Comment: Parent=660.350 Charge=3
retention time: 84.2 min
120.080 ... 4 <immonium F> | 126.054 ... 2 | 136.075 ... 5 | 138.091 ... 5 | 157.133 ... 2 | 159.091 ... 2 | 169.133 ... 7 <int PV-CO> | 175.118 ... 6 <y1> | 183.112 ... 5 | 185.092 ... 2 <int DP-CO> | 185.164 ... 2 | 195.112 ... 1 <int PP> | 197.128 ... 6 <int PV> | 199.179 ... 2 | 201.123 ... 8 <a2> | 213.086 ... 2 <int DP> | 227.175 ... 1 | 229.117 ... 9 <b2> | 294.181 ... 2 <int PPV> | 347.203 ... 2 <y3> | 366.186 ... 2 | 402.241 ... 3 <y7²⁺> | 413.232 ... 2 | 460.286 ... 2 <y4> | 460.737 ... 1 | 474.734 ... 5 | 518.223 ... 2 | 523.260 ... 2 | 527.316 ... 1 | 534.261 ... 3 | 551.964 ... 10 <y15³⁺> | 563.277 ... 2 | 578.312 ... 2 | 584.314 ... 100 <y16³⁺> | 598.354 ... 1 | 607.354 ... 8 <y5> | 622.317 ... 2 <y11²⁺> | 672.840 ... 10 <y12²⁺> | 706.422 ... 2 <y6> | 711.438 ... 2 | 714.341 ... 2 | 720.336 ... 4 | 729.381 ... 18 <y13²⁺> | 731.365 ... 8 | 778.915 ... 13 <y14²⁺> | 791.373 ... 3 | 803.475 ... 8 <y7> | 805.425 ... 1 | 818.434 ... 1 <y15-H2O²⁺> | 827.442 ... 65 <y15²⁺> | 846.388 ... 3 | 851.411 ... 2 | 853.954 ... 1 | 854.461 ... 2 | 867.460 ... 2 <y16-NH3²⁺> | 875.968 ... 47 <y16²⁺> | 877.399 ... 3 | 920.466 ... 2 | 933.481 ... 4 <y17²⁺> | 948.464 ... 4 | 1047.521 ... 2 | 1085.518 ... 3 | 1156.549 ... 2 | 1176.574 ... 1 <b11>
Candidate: LDPPVITSTTEPVFITAR with a sodium ion in place of a proton (+21.982 Da); the site is not settled
How sure: fairly high
Protein match: Uncharacterized protein (NVIE_028080, A0A060HKP0) | Organism: Nitrososphaera viennensis

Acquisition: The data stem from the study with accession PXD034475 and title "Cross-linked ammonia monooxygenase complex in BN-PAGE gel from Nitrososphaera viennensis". The sample analysed here came from Nitrososphaera viennensis EN76. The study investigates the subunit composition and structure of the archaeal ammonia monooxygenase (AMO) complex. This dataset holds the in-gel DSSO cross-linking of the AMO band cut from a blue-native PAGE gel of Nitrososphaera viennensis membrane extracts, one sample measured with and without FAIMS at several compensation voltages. Membranes from ultracentrifugation, DDM extraction, BN-PAGE; AMO band cut and cross-linked in-gel with DSSO, trypsin digestion; nano-LC (UltiMate 3000 RSLC) on Q Exactive HF-X, with or without FAIMS at CV -40/-55/-70 V. Conditions of this sample: strain: EN76; material: membrane protein complex (ammonia monooxygenase band); treatment: DSSO cross-linking; medium: freshwater medium with ammonium chloride and pyruvate, continuous culture; extract: DDM membrane extract, BN-PAGE band 7. Proteolysis was carried out with trypsin. MS2 fragmentation method: HCD.